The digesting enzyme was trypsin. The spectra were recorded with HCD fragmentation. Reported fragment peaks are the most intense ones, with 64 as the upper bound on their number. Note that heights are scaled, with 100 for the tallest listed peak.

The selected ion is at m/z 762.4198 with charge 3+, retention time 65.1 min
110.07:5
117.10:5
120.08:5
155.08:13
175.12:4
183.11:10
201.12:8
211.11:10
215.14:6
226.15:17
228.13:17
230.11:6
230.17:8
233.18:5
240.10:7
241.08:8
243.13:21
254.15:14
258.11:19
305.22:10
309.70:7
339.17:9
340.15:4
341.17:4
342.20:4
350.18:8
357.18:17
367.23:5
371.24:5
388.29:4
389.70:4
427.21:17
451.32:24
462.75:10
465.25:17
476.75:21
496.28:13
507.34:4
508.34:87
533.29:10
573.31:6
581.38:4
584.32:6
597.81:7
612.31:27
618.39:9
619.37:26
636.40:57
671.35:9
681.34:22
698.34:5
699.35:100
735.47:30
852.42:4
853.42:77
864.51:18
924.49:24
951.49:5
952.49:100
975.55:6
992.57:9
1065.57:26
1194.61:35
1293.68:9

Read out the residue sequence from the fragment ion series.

Given a precursor m/z of 762.4198 and a charge of 3+, the neutral mass equals 2284.238 Da.

From a start of water plus a proton (19.018), the y ions read from the C-terminal end:
y1 451.32: +432.30 = K(+304.21)
y2 508.34: +57.02 = G
y3 636.40: +128.06 = Q
y4 735.47: +99.07 = V
y5 864.51: +129.04 = E
y6 992.57: +128.06 = Q
What is left from the last y ion to MH+: 1292.67 = an open gap

b ladder, read from the N-terminal end, beginning with a proton (1.007):
b1 465.25: +464.24 = C(+57.02) with the terminal +304.21
b2 612.31: +147.06 = F
b3 699.35: +87.04 = S
b5 853.42: +154.07 = a gap that may be G + P (this step gives no order)
b6 952.49: +99.07 = V
b7 1065.57: +113.08 = L/I
b8 1194.61: +129.04 = E
b9 1293.68: +99.07 = V

From these steps alone: [+304.2071]-C[+57.0215]FS[154.07 Da]VLEVQEVQGK[+304.2071]. L = Leu or Ile.

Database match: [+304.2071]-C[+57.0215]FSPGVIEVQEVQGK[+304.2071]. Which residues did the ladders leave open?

PG weighs 154.074, for the gap of 154.07.
Its calculated mass is 2284.238 Da, and the precursor gives 2284.238.

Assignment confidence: almost certain, 99%
Fragment annotation: [(120.08, "immonium F"), (155.08, "PG internal"), (215.14, "IE-CO internal"), (228.13, "VQ internal"), (230.11, "QE-CO internal"), (240.10, "QE-H2O internal"), (243.13, "IE internal"), (254.15, "PGV internal"), (258.11, "QE internal"), (305.22, "whole tag"), (339.17, "EVQ-H2O internal"), (342.20, "VIE internal"), (357.18, "EVQ internal"), (367.23, "PGVI internal"), (451.32, "y1"), (465.25, "b1"), (496.28, "PGVIE internal"), (508.34, "y2"), (584.32, "a2"), (612.31, "b2"), (618.39, "y3-H2O"), (619.37, "y3-NH3"), (636.40, "y3"), (671.35, "a3"), (681.34, "b3-H2O"), (699.35, "b3"), (735.47, "y4"), (853.42, "b5"), (864.51, "y5"), (924.49, "a6"), (952.49, "b6"), (975.55, "y6-NH3"), (992.57, "y6"), (1065.57, "b7"), (1194.61, "b8"), (1293.68, "b9")]